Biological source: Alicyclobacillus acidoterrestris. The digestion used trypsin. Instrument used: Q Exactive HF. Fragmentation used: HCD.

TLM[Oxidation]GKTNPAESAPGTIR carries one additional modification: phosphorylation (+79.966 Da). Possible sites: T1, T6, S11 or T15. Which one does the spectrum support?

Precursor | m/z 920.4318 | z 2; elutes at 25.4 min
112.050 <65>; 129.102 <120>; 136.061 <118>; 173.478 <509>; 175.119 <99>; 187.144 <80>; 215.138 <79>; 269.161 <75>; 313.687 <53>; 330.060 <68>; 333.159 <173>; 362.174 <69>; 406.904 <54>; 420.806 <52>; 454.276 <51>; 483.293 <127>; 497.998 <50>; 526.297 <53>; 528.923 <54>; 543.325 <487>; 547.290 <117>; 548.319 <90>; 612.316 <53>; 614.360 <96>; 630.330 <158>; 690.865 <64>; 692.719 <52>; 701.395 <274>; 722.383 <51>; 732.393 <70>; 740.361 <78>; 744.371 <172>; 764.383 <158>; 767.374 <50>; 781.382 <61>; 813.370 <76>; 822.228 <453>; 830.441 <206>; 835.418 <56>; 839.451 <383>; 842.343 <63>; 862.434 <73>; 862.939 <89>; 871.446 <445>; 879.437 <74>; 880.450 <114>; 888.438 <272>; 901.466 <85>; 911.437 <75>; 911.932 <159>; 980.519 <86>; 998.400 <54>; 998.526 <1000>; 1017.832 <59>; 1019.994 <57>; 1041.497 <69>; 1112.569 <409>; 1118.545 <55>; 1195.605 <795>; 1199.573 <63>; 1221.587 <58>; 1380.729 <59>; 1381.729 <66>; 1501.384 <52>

The signal assigned to b2+ at 215.138, b5+ at 547.290 and y15++ at 813.370 is compatible with T6 and not with T1. It is T6, and not S11, that fits y7+ at 701.395, y10+ at 998.526 and y11+ at 1112.569. The fragment evidence, y5+ at 543.325, y10+ at 998.526 and y11+ at 1112.569, agrees with T6 but not with T15. The answer is T6, corresponding to TLM[Oxidation]GKT[Phospho]NPAESAPGTIR.

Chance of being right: 90%
Annotated peaks:
| m/z | ion |
|---|---|
| 175.119 | y1+ |
| 187.144 | a2+ |
| 215.138 | b2+ |
| 333.159 | M[Oxidation]GK internal |
| 362.174 | b3+ |
| 483.293 | b5-CH4SO+ |
| 526.297 | y5-NH3+ |
| 543.325 | y5+ |
| 547.290 | b5+ |
| 614.360 | y6+ |
| 630.330 | b6-H3PO4+ |
| 690.865 | y14-H3PO4++ |
| 701.395 | y7+ |
| 744.371 | b7-H3PO4+ |
| 764.383 | y15-H3PO4++ |
| 813.370 | y15++ |
| 830.441 | y8+ |
| 842.343 | b7+ |
| 871.446 | precursor-H3PO4++ |
| 888.438 | precursor-CH4SO++ |
| 901.466 | y9+ |
| 911.437 | precursor-H2O++ |
| 911.932 | precursor-H2O++ M+1 |
| 980.519 | y10-H2O+ |
| 998.526 | y10+ |
| 1041.497 | b10-H3PO4+ |
| 1112.569 | y11+ |
| 1195.605 | y12-H3PO4+ |
| 1199.573 | b12-H3PO4+ |
| 1380.729 | y14-H3PO4+ |
| 1381.729 | y14-H3PO4+ M+1 |